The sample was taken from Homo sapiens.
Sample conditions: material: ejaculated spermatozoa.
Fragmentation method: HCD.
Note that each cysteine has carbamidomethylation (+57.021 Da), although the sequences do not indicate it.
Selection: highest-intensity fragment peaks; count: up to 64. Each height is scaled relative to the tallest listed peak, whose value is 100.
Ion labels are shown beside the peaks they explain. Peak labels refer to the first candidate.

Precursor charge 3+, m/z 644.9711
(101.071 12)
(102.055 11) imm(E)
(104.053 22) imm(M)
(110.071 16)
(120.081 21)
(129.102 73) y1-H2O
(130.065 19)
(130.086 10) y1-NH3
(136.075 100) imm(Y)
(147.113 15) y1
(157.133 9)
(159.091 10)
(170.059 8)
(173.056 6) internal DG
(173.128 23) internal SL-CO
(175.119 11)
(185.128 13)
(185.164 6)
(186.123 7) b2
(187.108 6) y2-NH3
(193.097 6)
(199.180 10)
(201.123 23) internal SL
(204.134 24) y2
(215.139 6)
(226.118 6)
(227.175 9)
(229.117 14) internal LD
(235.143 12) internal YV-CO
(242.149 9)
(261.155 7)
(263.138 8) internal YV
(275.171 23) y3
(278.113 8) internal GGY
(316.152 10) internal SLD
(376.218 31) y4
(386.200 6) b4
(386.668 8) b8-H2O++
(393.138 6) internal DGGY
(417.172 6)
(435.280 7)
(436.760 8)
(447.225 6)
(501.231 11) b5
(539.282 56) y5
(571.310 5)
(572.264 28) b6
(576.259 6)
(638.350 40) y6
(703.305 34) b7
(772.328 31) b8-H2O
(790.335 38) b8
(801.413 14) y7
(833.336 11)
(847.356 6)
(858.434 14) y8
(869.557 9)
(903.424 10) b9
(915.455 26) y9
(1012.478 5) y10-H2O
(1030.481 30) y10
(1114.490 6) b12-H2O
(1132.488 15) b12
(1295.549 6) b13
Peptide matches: {"KGEADAMSLDGGYVYTAGK": 0.99}
Precursor mass error: -1.0 ppm | Protein match: Lactotransferrin (LTF, P02788) | Species: Homo sapiens | Observed mass: 1931.891 Da | Residues the ladder does not order: K1-G2, E3-A4